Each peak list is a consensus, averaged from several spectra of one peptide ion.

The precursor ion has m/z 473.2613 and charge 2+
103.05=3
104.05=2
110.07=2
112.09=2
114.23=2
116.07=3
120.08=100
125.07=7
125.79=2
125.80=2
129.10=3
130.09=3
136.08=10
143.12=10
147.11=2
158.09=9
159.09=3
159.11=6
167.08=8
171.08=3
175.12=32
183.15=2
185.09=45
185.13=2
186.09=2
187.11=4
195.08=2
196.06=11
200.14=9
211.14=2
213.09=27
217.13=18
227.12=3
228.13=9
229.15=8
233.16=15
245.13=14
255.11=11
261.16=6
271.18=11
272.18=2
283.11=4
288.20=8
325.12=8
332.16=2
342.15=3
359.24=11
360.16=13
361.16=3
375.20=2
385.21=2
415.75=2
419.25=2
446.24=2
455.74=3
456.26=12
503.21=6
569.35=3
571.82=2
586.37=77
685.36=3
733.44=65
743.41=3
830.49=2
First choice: DPFLNALR
Reliability: 99%
Could also be: none in contention
PTMs: none; Chemical formula: C43H68N12O12; Backbone bonds with an ion: 6 of 7; Source protein: RNA-binding protein Hfq (hfq, P0A6X3); Position in protein: 9-16
Marked peaks: 175.12: y1; 288.20: y2; 359.24: y3; 586.37: y5; 733.44: y6; 830.49: y7; 415.75: y7^2+; 213.09: b2; 360.16: b3; 158.09: y1-NH3; 271.18: y2-NH3; 456.26: y4-NH3; 569.35: y5-NH3; 195.08: b2-H2O; 342.15: b3-H2O; 185.09: a2; 332.16: a3; 185.13: internal AL; 186.09: internal NA; 200.14: internal LN-CO; 217.13: internal PF-CO; 228.13: internal LN; 233.16: internal FL-CO; 245.13: internal PF; 261.16: internal FL; 375.20: internal FLN; 446.24: internal FLNA; 112.09: imm(R-NH3); 120.08: imm(F); 361.16: b3 13C

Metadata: The sample is from Escherichia coli. Ion dissociation was performed by HCD.